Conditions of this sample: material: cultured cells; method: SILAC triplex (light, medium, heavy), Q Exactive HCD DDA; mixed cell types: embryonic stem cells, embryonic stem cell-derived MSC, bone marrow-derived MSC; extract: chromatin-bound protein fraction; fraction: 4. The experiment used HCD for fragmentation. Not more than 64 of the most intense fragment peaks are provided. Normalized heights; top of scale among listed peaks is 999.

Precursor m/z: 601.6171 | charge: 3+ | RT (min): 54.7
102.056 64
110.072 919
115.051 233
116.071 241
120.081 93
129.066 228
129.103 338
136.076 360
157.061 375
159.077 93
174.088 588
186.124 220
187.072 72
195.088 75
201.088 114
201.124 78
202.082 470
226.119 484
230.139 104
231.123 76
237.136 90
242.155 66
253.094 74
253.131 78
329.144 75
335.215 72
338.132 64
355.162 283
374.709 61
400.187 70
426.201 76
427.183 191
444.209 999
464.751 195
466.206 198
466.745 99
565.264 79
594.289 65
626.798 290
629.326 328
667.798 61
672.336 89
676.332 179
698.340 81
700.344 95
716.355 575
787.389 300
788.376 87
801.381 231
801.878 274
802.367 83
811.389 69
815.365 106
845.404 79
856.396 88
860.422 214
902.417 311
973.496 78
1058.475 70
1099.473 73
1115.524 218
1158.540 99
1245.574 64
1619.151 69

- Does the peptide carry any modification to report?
  No modification to report.

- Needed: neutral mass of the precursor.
  The m/z less the proton mass (1.00728), all multiplied by 3, is 1801.829 Da.

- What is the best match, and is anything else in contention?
  NSSYVHGGVDASGKPQEA, probability 99%

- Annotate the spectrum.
  444.209 = y(4); 629.326 = y(6); 716.355 = y(7); 787.389 = y(8); 902.417 = y(9); 1115.524 = y(12); 626.798 = y(13)²⁺; 676.332 = y(14)²⁺; 801.381 = y(16)²⁺; 202.082 = b(2); 201.088 = y(2)-H2O; 329.144 = y(3)-H2O; 426.201 = y(4)-H2O; 427.183 = y(4)-NH3; 698.340 = y(7)-H2O; 174.088 = a(2); 115.051 = internal GG; 159.077 = internal AS; 186.124 = internal GK; 187.072 = internal DA; 195.088 = internal HG; 226.119 = internal PQ; 237.136 = internal VH; 338.132 = internal SSY; 355.162 = internal PQE; 102.056 = immonium E; 110.072 = immonium H; 136.076 = immonium Y; 801.878 = y(16)²⁺ M+1